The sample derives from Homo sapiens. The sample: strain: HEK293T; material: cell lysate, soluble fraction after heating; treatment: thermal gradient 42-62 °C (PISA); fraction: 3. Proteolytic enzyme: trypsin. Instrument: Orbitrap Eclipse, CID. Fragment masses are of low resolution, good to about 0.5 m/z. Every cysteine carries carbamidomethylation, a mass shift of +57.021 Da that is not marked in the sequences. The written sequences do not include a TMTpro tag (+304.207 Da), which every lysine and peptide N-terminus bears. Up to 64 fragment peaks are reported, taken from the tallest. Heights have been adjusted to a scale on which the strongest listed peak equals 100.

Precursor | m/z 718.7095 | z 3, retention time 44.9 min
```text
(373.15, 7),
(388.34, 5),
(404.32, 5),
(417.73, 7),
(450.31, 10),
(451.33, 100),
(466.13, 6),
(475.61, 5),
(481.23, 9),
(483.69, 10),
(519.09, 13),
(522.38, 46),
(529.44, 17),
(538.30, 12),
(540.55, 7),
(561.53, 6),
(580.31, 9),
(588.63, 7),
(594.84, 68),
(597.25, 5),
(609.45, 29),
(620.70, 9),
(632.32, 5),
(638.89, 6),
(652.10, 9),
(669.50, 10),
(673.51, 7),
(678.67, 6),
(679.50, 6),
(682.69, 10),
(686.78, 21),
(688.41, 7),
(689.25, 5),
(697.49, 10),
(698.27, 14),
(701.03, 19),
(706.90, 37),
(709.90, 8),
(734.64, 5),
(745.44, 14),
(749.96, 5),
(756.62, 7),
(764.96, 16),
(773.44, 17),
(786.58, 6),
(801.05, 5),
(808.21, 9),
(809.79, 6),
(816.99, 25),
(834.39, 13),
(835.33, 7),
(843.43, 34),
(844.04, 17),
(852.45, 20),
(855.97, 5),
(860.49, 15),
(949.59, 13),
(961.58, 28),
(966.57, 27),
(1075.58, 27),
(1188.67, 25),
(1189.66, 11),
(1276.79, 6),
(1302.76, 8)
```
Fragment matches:
- b_1+, 404.32
- y_1+, 451.33
- y_2+, 522.38
- b_7-H2O++, 529.44
- b_7++, 538.30
- y_7++, 540.55
- b_8++, 594.84
- y_8++, 597.25
- y_3+, 609.45
- y_9-H2O++, 638.89
- b_9++, 652.10
- b_10-H2O++, 706.90
- b_4+, 745.44
- b_11++, 773.44
- b_12++, 816.99
- b_13-H2O++, 843.43
- y_5+ or b_13++, 852.45
- b_5+, 860.49
- y_6-NH3+, 949.59
- b_6+, 961.58
- y_6+, 966.57
- b_7+, 1075.58
- b_8+, 1188.67
- b_8+ iso1, 1189.66
- y_9-H2O+, 1276.79
- b_9+, 1302.76
Proposed sequence: VDPEDTNLNQDSAK
Match confidence: very high, 99%
Modified residues: only the fixed ones
Molecular formula: C78[13C]14H150N20[15N]4O34
Matched intensity: 65%
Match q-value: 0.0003
From protein: DnaJ homolog subfamily C member 21 (DNAJC21, Q5F1R6)
Species: Homo sapiens
Measured neutral mass: 2153.107 Da
Residues whose order the peaks leave open: D2-E4, Q10-D11